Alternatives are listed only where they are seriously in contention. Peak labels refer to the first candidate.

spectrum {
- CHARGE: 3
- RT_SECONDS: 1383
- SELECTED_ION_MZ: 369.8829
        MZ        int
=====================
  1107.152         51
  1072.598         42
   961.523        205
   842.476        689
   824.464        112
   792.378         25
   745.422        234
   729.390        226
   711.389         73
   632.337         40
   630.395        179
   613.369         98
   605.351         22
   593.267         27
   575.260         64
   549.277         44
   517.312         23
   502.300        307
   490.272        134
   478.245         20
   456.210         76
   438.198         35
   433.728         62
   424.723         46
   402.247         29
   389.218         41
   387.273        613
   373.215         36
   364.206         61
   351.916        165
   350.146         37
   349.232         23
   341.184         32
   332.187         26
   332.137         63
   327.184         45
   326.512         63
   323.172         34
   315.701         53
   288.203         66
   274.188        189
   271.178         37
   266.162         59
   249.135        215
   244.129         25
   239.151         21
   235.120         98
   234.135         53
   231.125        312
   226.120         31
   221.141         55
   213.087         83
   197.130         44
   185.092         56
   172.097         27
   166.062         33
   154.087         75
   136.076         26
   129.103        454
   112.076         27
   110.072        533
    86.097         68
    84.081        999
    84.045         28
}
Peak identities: y2 +RL = 288.203, y3 +V = 387.273, y4 +D = 502.300, y5 +K = 630.395, y5²⁺ = 315.701, y6 +D = 745.422, y6²⁺ = 373.215, y7 +P = 842.476, y8²⁺ +H = 490.272, y8³⁺ = 327.184, b2 +KH = 266.162, b4 +PD = 478.245, y2-NH3 = 271.178, y5-NH3 = 613.369, y7-H2O = 824.464, y8-H2O = 961.523, b2-NH3 = 249.135, parent-NH3³⁺ = 364.206, internal PD-CO = 185.092, internal PD = 213.087, internal HP = 235.120, internal DK = 244.129, internal PDK = 341.184, internal HPD = 350.146, internal PDKD = 456.210, imm(K-NH3) = 84.081, imm(L/I) = 86.097, imm(H) = 110.072
Top hit: KHPDKDVRL
Match probability: 0.99
Alternatives: n/a
Modified residues: none
Mass error: +6.5 ppm
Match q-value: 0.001
Species: Homo sapiens
Observed mass: 1106.627 Da

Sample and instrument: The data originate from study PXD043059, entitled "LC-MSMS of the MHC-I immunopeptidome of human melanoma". The biological material was derived from Homo sapiens. Recorded for this sample: extract: MHC class I immunoprecipitated peptides. Enzyme: none (no digestion step). Instrument for these spectra: orbitrap.